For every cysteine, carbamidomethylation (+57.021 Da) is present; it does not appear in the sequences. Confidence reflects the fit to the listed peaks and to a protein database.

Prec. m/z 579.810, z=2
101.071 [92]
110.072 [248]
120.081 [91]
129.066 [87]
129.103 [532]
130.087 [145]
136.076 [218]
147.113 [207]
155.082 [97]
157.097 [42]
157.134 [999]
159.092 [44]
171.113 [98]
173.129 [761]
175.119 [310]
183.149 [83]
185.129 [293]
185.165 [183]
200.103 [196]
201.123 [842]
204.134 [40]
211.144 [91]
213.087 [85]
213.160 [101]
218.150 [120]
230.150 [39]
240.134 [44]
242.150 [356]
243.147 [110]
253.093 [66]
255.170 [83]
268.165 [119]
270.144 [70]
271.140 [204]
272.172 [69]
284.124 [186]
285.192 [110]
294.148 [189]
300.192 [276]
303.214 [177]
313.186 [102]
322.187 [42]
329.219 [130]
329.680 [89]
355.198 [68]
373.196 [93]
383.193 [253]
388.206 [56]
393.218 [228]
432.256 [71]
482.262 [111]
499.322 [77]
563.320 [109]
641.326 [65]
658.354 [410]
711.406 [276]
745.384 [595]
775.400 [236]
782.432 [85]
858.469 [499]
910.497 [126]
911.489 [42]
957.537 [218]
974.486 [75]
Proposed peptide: AIGAAPDAVVM[Oxidation]K, 99%
Modified residues: oxidation on M11; Molecular formula: C50H87N13O16S; Explained intensity: 42%; Backbone bonds with an ion: 8 of 11; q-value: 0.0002; From protein: ATP synthase subunit F (NCU05220, Q7S8I6); Position in protein: 22-33; Organism: Neurospora crassa; Residues whose order the peaks leave open: A1-I2, P6-D7, A8-V9
What each peak is: 129.103 y1-H2O; 130.087 y1-NH3; 147.113 y1; 157.134 a2; 185.129 b2; 200.103 internal GAA; 230.150 y2-CH4SO; 240.134 internal AAP; 242.150 b3; 284.124 internal APD; 285.192 a4; 294.148 y2; 313.186 b4; 329.219 y3-CH4SO; 383.193 internal PDAV; 388.206 y7^2+; 393.218 y3; 482.262 internal PDAVV; 499.322 y5-CH4SO; 563.320 y5; 711.406 y7-CH4SO; 775.400 y7; 910.497 y10-CH4SO; 974.486 y10

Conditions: Species: Neurospora crassa. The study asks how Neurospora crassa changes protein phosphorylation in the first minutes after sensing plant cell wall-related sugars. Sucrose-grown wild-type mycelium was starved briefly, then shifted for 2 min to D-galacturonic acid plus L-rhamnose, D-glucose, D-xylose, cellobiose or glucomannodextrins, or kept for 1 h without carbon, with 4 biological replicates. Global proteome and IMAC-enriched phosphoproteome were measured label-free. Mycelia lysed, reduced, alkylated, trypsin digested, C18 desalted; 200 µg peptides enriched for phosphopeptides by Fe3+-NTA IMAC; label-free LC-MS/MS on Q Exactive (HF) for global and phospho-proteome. Experimental condition: strain: FGSC 2489; genotype: wild type; medium: Vogel's salts, pre-grown on 2% sucrose; treatment: D-galacturonic acid + L-rhamnose; dose: 1 mM each; time: 2 minute. Peptides were generated by digestion with trypsin.